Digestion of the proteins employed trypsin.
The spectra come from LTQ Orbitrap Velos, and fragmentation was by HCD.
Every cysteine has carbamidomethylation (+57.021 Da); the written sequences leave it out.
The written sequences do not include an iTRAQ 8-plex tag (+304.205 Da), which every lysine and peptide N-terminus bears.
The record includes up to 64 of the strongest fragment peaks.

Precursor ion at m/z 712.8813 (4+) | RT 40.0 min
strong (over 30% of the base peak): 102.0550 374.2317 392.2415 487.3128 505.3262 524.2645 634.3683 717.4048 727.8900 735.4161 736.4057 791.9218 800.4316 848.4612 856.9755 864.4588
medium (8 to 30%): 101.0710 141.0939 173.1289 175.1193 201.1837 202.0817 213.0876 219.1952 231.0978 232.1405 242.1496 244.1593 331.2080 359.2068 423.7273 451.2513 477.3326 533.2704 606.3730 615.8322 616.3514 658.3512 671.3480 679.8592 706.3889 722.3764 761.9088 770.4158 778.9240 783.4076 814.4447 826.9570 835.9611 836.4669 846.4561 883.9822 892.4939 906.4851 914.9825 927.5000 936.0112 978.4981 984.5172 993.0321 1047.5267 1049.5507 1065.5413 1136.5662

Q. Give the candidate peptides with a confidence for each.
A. SLETENSALQLQVTEREEVRGR (confidence 0.99)

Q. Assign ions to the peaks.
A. 101.0710 is imm Q, 102.0550 is imm E, 175.1193 is y1, 202.0817 is int NS, 213.0876 is int ET-H2O, 231.0978 is int ET, 232.1405 is y2, 242.1496 is int LQ, 244.1593 is y4 2+, 392.2415 is b1, 451.2513 is y7 2+, 477.3326 is a2, 487.3128 is y4, 505.3262 is b2, 606.3730 is a3, 615.8322 is y10 2+, 616.3514 is y5, 634.3683 is b3, 671.3480 is y11-NH3 2+, 679.8592 is y11 2+, 717.4048 is b4-H2O, 727.8900 is y12-NH3 2+, 735.4161 is b4, 736.4057 is y12 2+, 791.9218 is y13-NH3 2+, 800.4316 is y13 2+, 836.4669 is a5, 846.4561 is b5-H2O, 848.4612 is y14-NH3 2+, 856.9755 is y14 2+, 864.4588 is b5, 883.9822 is y15-NH3 2+, 892.4939 is y15 2+, 927.5000 is y16-NH3 2+, 936.0112 is y16 2+, 978.4981 is b6, 984.5172 is y17-NH3 2+, 993.0321 is y17 2+, 1047.5267 is b7-H2O, 1065.5413 is b7, 1136.5662 is b8

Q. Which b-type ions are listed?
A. b1, b2, b3, b4, b5, b6, b7 and b8.

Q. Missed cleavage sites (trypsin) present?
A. Yes, 2: after R16 and R20.

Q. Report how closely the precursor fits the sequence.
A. By calculation the m/z is 712.8821, which means an error of -1.1 ppm.

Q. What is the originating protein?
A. Lamin-B1 (Lmnb1, P70615, Rattus norvegicus), residues 52 to 73 (not unique: other genes encoding it, 1).